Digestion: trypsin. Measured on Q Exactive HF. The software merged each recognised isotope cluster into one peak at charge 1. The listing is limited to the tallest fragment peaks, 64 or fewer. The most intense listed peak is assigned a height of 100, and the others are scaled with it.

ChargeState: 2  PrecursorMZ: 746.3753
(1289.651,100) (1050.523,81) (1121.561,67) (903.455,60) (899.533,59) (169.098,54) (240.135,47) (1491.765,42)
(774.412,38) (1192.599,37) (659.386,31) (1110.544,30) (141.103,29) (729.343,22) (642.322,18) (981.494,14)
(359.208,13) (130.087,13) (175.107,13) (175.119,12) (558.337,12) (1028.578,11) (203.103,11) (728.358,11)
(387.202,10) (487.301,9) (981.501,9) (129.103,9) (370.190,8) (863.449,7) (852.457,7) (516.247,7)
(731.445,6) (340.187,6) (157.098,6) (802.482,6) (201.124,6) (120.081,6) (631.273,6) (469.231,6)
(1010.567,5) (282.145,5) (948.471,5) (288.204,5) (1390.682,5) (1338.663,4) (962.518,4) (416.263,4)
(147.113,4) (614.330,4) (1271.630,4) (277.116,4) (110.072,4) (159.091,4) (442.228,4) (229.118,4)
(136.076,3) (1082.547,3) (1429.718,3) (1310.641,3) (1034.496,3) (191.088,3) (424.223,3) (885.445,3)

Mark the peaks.
y1 +R 175.119
y2 +L 288.204
y3 +Q 416.263
y4 +A 487.301
y5 +A 558.337
y6 +T 659.386
y7 +D 774.412
y8 +E 903.455
y9 +F 1050.523
y10 +A 1121.561
y11 +A 1192.599
y12 +P 1289.651
b2 +TT 203.103
b5 +PAA 442.228
y8-H2O 885.445
y12-H2O 1271.630
b3-H2O 282.145
b5-H2O 424.223
a2 175.107
int(PA-CO) 141.103
int(PA) 169.098
int(PAA) 240.135
int(FE) 277.116
int(PAAF) 387.202
int(PAAFE) 516.247
int(PAAFED) 631.273
imm F 120.081

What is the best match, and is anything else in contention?
* TTPAAFEDTAAQLR, confident, 99%